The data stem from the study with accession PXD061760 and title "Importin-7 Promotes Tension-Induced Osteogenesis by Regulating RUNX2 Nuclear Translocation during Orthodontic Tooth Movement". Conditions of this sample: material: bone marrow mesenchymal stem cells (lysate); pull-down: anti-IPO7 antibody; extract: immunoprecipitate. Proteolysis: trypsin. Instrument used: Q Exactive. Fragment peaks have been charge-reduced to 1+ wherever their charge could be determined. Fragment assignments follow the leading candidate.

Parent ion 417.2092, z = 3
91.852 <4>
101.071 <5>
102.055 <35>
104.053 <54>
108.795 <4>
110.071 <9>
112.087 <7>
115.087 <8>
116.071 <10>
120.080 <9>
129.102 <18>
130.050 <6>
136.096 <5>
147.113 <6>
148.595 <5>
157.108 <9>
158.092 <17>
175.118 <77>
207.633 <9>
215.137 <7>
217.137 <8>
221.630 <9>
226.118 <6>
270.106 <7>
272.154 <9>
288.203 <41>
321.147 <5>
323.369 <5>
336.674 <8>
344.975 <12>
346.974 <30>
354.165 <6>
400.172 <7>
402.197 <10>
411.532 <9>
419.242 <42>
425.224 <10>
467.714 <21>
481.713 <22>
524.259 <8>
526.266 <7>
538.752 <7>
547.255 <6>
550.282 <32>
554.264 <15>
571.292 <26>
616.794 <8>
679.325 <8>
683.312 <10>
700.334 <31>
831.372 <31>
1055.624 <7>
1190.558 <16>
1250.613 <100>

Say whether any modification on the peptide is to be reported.
No modification to report.

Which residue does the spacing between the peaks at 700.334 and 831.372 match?
The two peaks differ by 131.038; this matches methionine (M), residue mass 131.040.

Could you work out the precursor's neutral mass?
1248.606 Da, calculated as (m/z − 1.00728) × 3.

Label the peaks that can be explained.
[(175.118, "y1"), (288.203, "y2"), (419.242, "y3"), (550.282, "y4"), (679.325, "y5"), (547.255, "y8++"), (157.108, "b2++"), (221.630, "b3++"), (571.292, "b4"), (700.334, "b5"), (831.372, "b6"), (481.713, "b7++"), (158.092, "y1-NH3"), (148.595, "b2-NH3++"), (425.224, "b3-NH3"), (554.264, "b4-NH3"), (683.312, "b5-NH3"), (411.532, "parent-NH3+++"), (102.055, "E immonium"), (104.053, "M immonium"), (112.087, "R-NH3 immonium")]

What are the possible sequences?
RREEEMMIR
Conf.: secure, 99%

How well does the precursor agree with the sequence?
Theoretical m/z 417.2095; mass error -0.8 ppm.

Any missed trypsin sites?
Missed after R1 and R2; count 2.